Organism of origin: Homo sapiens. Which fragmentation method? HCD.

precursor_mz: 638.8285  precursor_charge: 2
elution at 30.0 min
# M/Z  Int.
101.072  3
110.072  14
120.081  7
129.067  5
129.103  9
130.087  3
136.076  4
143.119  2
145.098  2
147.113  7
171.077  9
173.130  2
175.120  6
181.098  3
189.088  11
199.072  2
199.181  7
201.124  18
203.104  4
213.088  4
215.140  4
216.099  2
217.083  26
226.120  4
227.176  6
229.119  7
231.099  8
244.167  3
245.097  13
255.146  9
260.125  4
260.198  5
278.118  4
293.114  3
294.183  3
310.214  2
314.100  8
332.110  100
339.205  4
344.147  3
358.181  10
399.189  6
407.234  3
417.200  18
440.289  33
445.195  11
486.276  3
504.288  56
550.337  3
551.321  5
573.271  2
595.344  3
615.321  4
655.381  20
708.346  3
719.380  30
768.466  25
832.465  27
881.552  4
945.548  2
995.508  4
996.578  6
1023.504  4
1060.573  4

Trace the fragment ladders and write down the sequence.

Precursor m/z 638.8285, charge 2+, neutral mass 1275.642 Da.

y series, read from the C-terminus, beginning at water plus a proton (19.018):
y1 147.113: +128.095 = K
y2 260.198: +113.085 = L/I
y3 407.234: +147.036 = M(+15.99)
y4 504.288: +97.054 = P
y6 719.380: +215.092 = tentatively N + T, or Q + S, order unknown
y7 832.465: +113.085 = L/I
y8 945.548: +113.083 = L/I
y9 1060.573: +115.025 = D
MH+ minus the last y ion: 216.08 = tentatively D + T, or E + S, order unknown

b series from the N-terminal end, starting value H+ (1.007):
b2 217.083: +216.076 = tentatively D + T, or E + S, order unknown
b3 332.110: +115.027 = D
b4 445.195: +113.085 = L/I

That gives [gap 216.076]DLL[gap 215.092]PM[Oxidation]LK; these steps do not settle the rest. Any L could be I.

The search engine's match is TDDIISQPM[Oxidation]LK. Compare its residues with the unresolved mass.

- TD: calculated 216.075, observed 216.076
- SQ: calculated 215.091, observed 215.092
Total: 1275.638 Da calculated, 1275.642 Da from the precursor.

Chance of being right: 99%
Ion assignments:
  101.072 imm(Q)
  129.103 y1-H2O
  130.087 y1-NH3
  147.113 y1
  173.130 internal-IS-CO
  189.088 a2
  199.072 b2-H2O
  199.181 internal-II-CO
  201.124 internal-IS
  216.099 internal-SQ
  217.083 b2
  226.120 internal-QP
  227.176 internal-II
  229.119 internal-DI
  245.097 internal-PM[Oxidation]
  260.198 y2
  314.100 b3-H2O
  332.110 b3
  344.147 internal-DDI
  358.181 internal-PM[Oxidation]L
  407.234 y3
  417.200 a4
  440.289 y4-CH4SO
  445.195 b4
  486.276 y4-H2O
  504.288 y4
  615.321 y5-NH3
  655.381 y6-CH4SO
  719.380 y6
  768.466 y7-CH4SO
  832.465 y7
  881.552 y8-CH4SO
  945.548 y8
  996.578 y9-CH4SO
  1060.573 y9